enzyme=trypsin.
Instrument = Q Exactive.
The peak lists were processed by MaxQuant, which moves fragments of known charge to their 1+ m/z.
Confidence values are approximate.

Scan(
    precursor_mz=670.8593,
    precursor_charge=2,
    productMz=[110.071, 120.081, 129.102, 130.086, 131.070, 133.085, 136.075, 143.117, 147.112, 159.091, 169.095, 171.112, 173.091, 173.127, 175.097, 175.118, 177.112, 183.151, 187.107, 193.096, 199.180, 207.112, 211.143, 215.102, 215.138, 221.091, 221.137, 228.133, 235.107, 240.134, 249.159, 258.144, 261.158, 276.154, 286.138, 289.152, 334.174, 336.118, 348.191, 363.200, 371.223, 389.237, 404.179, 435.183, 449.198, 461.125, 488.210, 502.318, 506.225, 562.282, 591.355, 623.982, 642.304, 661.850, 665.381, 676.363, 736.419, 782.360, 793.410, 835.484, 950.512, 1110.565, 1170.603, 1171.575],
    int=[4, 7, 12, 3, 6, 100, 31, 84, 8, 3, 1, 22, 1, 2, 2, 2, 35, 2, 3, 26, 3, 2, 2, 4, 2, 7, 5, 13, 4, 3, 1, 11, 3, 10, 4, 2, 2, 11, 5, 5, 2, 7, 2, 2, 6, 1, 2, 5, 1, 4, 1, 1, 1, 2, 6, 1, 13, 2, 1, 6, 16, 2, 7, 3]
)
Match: GIGYDVAYLIEK (confidence 99%)
Modified residues: none
Precursor mass error: +1.3 ppm
Share of listed intensity explained: 61%
Backbone bonds with an ion: 10 of 11
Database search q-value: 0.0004
Precursor neutral mass: 1339.704 Da
Fragment annotation: {"129.102": "y1-H2O", "130.086": "y1-NH3", "136.075": "immonium Y", "143.117": "a2", "147.112": "y1", "171.112": "b2", "187.107": "internal DV-CO", "193.096": "internal GY-CO", "207.112": "internal AY-CO", "215.102": "internal DV", "221.091": "internal GY", "228.133": "b3", "235.107": "internal AY", "258.144": "y2-H2O", "276.154": "y2", "286.138": "internal DVA", "334.174": "internal IGY", "336.118": "internal GYD", "348.191": "internal AYL", "371.223": "y3-H2O", "389.237": "y3", "435.183": "internal GYDV", "449.198": "internal IGYD", "488.210": "b5-H2O", "502.318": "y4", "506.225": "b5", "661.850": "parent-H2O^2+", "665.381": "y5", "736.419": "y6", "835.484": "y7", "950.512": "y8", "1170.603": "y10"}